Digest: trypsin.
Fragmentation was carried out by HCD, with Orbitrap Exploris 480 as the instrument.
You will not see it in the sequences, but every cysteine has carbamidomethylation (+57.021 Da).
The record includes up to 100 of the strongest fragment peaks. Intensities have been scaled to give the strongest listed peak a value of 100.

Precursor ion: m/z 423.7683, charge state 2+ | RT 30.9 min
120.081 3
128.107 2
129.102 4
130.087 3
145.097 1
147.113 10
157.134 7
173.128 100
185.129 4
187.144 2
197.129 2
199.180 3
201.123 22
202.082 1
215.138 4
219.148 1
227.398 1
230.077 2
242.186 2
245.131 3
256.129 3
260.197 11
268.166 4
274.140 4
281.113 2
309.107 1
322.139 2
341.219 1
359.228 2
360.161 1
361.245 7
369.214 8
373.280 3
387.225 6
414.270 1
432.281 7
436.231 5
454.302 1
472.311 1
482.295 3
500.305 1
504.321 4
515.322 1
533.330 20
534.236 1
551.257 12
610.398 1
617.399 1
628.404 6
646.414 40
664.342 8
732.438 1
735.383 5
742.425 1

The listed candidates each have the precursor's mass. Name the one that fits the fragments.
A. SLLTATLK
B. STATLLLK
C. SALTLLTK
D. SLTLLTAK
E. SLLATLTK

Candidate A, SLLTATLK. Counting the matched b and y ions gives 7 for A, 3 for B, 2 for C, 4 for D and 5 for E.

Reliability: high, 99%
Peak identities: 129.102 -> y1-H2O; 130.087 -> y1-NH3; 147.113 -> y1; 173.128 -> a2; 187.144 -> LT-CO internal; 197.129 -> LT-H2O internal; 201.123 -> b2; 215.138 -> LT internal; 242.186 -> y2-H2O; 256.129 -> TAT-H2O internal; 260.197 -> y2; 274.140 -> TAT internal; 361.245 -> y3; 387.225 -> LTAT internal; 414.270 -> y4-H2O; 432.281 -> y4; 515.322 -> y5-H2O; 533.330 -> y5; 628.404 -> y6-H2O; 646.414 -> y6